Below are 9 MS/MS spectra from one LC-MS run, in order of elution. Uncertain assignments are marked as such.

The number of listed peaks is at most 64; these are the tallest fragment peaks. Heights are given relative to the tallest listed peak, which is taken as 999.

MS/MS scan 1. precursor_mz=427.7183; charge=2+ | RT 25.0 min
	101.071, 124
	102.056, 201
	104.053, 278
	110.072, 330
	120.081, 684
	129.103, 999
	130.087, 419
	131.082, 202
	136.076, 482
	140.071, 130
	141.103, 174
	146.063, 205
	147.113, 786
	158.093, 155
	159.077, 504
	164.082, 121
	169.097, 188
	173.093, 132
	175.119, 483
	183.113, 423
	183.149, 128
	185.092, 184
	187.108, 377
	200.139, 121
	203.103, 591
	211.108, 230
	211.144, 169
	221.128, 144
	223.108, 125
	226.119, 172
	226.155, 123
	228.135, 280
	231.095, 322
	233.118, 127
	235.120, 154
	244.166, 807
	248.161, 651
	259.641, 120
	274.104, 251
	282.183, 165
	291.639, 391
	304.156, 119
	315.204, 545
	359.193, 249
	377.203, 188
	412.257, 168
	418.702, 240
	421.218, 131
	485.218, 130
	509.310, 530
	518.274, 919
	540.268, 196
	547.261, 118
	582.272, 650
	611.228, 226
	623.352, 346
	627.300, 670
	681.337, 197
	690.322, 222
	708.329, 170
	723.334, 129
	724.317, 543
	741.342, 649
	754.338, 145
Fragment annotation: 102.06 (E immonium), 129.10 (y1-H2O), 130.09 (y1-NH3), 136.08 (Y immonium), 147.11 (y1), 200.14 (a2), 211.11 (b2-NH3), 228.14 (b2), 248.16 (y2), 359.19 (y3-H2O), 377.20 (y3), 540.27 (y4), 627.30 (y5), 723.33 (y6-H2O), 724.32 (y6-NH3), 741.34 (y6)
Matches:
1. LNSYETK	confident
Protein match: Calmodulin regulated spectrin associated protein 1 (CAMSAP1, A0A8V1AEP4); Position in protein: 851-857; Observed mass: 853.422 Da

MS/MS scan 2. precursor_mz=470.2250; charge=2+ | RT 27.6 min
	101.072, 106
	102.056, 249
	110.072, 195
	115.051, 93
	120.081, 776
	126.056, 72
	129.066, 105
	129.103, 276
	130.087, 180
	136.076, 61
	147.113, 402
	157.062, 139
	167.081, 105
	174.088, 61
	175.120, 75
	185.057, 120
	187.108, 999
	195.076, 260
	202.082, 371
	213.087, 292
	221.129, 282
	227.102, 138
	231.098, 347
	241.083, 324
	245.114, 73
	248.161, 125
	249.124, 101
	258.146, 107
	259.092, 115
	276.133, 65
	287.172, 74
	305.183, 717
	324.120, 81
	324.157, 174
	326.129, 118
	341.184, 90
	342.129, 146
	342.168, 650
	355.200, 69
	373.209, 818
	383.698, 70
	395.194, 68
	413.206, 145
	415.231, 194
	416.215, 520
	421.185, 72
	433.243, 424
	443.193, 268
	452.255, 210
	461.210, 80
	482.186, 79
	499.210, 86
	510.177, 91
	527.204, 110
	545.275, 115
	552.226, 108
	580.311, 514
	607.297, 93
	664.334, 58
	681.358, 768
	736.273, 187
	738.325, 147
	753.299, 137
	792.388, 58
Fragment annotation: 101.07 (Q immonium), 102.06 (a1), 120.08 (F immonium), 129.10 (y1-H2O), 130.09 (y1-NH3), 147.11 (y1), 221.13 (int TF-CO), 231.10 (a2), 241.08 (b2-H2O), 248.16 (y2), 249.12 (int TF), 259.09 (b2), 276.13 (int FQ), 287.17 (y3-H2O), 305.18 (y3), 341.18 (y6(2+)), 342.13 (b3-H2O), 415.23 (y4-H2O), 416.22 (y4-NH3), 433.24 (y4), 580.31 (y5), 664.33 (y6-NH3), 681.36 (y6), 792.39 (y7-H2O)
Matches:
1. EETFQGTK	confident
Protein match: Proteasome activator complex subunit 3 (PSME3, Q5F3J5); Position in protein: 93-100; Observed mass: 938.435 Da

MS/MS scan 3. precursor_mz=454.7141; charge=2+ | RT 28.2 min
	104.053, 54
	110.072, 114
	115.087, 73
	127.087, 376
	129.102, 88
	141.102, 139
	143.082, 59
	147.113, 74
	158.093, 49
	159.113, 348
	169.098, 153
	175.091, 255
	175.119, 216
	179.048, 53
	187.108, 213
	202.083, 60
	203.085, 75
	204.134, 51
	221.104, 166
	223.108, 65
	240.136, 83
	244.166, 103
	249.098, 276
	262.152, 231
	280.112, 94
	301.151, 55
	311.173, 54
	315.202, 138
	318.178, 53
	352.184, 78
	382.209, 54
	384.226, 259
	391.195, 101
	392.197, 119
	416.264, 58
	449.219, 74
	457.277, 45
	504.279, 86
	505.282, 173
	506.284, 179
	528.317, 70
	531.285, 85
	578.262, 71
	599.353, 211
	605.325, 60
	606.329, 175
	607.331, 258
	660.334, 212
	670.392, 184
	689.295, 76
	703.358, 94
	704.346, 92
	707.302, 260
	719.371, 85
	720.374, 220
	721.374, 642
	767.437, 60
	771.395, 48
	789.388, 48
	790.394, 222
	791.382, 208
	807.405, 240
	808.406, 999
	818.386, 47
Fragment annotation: 110.07 (H immonium), 158.09 (y1-NH3), 175.12 (y1), 221.10 (a2), 249.10 (b2), 416.26 (y3), 531.29 (y4), 660.33 (y5)
Matches:
1. (-17.03)-QHEDQIR	likely
Observed mass: 907.414 Da

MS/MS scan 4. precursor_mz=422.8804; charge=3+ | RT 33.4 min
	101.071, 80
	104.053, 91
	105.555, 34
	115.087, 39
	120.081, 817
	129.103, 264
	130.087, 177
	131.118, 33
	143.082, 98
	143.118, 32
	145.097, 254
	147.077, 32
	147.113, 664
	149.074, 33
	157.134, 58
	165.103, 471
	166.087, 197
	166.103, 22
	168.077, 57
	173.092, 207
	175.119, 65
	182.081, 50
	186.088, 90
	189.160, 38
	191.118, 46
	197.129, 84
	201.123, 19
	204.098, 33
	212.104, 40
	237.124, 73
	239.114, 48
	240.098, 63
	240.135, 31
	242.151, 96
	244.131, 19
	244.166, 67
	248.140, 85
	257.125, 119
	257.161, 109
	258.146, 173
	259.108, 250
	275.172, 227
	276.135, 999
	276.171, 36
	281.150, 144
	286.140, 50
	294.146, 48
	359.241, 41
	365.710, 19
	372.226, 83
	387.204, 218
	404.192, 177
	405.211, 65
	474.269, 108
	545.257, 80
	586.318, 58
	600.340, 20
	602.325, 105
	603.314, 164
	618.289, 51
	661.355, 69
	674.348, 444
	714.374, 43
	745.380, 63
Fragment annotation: no assignments
Matches: none found
Observed mass: 1265.619 Da

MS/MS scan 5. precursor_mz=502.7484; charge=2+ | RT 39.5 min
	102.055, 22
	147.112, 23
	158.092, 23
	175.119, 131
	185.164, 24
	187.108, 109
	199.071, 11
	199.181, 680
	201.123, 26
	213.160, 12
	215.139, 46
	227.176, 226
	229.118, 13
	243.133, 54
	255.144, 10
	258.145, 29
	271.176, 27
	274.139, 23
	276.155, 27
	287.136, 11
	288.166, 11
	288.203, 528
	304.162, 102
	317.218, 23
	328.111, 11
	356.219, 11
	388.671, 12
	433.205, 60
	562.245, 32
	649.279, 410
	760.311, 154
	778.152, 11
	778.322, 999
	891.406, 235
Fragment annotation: 102.06 (E immonium), 158.09 (y1-NH3), 175.12 (y1), 199.18 (a2), 215.14 (int LE-CO), 227.18 (b2), 243.13 (int LE), 287.14 (y2-NH3), 304.16 (y2), 356.22 (b3), 433.21 (y3), 562.25 (y4), 649.28 (y5), 760.31 (y6-H2O), 778.32 (y6), 891.41 (y7)
Matches:
1. LLESEEER	confident
Protein match: Lamin-B1 (LMNB1, P14731); Position in protein: 379-386; Observed mass: 1003.482 Da

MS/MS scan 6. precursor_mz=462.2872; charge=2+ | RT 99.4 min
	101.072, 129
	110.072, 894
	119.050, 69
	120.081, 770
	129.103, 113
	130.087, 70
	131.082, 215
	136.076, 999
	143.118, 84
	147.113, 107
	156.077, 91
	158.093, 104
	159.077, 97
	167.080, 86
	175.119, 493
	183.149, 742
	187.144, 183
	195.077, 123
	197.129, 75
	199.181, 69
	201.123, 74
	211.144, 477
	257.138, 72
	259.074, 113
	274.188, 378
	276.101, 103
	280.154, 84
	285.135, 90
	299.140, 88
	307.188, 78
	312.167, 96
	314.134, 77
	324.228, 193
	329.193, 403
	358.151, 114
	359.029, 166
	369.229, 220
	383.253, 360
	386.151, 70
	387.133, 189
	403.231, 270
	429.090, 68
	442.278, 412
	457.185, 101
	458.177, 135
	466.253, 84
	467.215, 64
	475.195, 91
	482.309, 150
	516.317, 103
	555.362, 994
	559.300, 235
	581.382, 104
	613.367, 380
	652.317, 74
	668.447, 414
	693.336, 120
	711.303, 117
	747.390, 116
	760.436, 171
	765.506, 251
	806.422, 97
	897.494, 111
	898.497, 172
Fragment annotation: 131.08 (a2), 158.09 (y1-NH3), 159.08 (b2), 175.12 (y1), 312.17 (y3-NH3), 324.23 (int PLL), 329.19 (y3), 383.25 (y7(2+)), 442.28 (y4), 555.36 (y5), 668.45 (y6), 765.51 (y7)
Matches:
1. SAPLLLPGR	probable
Observed mass: 922.560 Da
Likely also present: QM(+15.99)QALYGHHFPIEVR [z=4] - 274.19 (y2), 276.10 (b2), 403.23 (y3), 475.20 (b4), 516.32 (y4), 613.37 (y5), 760.44 (y6), 897.49 (y7)

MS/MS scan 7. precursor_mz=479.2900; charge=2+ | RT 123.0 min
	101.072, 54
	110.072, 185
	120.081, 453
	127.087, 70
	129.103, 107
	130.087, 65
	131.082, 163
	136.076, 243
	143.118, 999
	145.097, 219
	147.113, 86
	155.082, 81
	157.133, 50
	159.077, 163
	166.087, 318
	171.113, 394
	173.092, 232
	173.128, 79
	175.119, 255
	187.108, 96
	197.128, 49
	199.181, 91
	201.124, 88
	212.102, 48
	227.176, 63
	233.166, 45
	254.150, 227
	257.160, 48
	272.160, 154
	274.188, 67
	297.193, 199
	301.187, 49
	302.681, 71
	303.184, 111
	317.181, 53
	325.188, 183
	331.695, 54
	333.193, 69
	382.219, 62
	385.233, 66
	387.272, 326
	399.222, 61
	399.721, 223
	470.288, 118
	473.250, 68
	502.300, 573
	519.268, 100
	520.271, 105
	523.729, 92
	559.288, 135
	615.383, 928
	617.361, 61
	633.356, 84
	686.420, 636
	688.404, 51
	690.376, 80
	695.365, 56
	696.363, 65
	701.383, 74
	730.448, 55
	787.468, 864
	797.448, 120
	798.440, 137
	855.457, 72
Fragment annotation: 143.12 (a2), 145.10 (int TA-CO), 155.08 (int TA-H2O), 171.11 (b2), 173.09 (int TA), 175.12 (y1), 254.15 (b3-H2O), 257.16 (y2-NH3), 272.16 (b3), 274.19 (y2), 325.19 (b4-H2O), 385.23 (y7-H2O(2+)), 387.27 (y3), 470.29 (parent-H2O(2+)), 502.30 (y4), 615.38 (y5), 686.42 (y6), 787.47 (y7)
Matches:
1. GLTALDIVR	confident
Protein match: Ankyrin repeat and sterile alpha motif domain containing 1A (ANKS1A, A0A8V1A543); Position in protein: 287-295; Observed mass: 956.565 Da

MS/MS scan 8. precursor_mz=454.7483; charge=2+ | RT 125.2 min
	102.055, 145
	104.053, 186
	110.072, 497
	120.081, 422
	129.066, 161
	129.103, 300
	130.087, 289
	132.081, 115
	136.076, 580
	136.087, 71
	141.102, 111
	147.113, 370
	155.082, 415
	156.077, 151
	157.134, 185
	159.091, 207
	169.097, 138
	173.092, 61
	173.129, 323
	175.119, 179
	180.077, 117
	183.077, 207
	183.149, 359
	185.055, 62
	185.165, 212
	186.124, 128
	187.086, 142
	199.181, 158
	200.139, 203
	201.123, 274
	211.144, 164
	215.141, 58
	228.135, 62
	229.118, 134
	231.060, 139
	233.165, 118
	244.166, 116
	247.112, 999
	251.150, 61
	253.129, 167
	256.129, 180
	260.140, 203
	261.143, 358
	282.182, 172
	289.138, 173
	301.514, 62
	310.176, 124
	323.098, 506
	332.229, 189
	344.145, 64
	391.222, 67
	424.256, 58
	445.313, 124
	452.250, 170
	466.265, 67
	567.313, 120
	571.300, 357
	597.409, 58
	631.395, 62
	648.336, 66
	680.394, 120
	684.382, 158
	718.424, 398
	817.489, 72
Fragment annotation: no assignments
Matches: no confident match
Observed mass: 907.482 Da

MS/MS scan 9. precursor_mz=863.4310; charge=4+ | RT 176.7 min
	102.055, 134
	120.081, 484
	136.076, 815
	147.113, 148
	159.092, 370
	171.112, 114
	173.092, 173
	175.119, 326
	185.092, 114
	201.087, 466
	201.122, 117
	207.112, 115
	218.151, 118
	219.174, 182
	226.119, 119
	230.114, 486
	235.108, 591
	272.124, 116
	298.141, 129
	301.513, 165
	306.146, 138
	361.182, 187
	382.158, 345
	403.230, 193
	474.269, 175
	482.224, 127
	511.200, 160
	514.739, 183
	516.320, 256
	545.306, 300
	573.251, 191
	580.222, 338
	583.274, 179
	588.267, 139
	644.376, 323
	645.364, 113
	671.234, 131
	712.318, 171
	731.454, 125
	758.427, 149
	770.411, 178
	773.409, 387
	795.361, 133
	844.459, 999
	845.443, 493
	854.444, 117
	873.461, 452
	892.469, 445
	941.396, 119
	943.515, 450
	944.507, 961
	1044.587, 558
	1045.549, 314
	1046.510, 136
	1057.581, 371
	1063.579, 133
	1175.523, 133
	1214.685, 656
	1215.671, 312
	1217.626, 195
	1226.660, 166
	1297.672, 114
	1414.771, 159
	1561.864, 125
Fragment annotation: no assignments
Matches: no peptide assigned
Observed mass: 3449.695 Da

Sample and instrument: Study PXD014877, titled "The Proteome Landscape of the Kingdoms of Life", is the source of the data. Sample details: organism: Gallus gallus; fraction: high-pH fraction 7. The enzyme used for digestion was trypsin. The instrument in this experiment was Q Exactive; ions were fragmented by HCD.